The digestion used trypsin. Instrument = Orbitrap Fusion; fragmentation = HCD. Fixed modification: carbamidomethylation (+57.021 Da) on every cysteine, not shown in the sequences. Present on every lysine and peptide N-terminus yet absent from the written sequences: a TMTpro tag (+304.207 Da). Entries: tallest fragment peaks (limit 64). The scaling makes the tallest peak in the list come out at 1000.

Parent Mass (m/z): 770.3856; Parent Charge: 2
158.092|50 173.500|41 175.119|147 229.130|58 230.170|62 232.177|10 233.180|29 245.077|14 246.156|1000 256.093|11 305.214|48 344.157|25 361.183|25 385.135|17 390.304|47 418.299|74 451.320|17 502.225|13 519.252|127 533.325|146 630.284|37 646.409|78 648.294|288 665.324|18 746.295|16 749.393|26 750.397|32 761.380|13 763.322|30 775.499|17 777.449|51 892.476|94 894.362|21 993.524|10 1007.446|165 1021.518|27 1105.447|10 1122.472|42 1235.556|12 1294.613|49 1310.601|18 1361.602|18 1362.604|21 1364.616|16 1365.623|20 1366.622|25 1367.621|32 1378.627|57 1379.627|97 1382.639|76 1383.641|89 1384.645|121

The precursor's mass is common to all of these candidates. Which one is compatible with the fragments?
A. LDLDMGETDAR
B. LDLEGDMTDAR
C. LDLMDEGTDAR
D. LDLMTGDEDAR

Choose C, LDLMDEGTDAR.

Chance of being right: 99%
Annotated peaks: 175.119 [y1] | 246.156 [y2] | 361.183 [y3] | 519.252 [y5] | 648.294 [y6] | 763.322 [y7] | 894.362 [y8] | 1007.446 [y9] | 1122.472 [y10] | 418.299 [b1] | 533.325 [b2] | 646.409 [b3] | 777.449 [b4] | 892.476 [b5] | 1021.518 [b6] | 1294.613 [b9] | 158.092 [y1-NH3] | 229.130 [y2-NH3] | 344.157 [y3-NH3] | 502.225 [y5-NH3] | 630.284 [y6-H2O] | 746.295 [y7-NH3] | 1105.447 [y10-NH3] | 390.304 [a1] | 993.524 [a6] | 761.380 [p-H2O^2+] | 245.077 [int(DE)] | 305.214 [intact tag]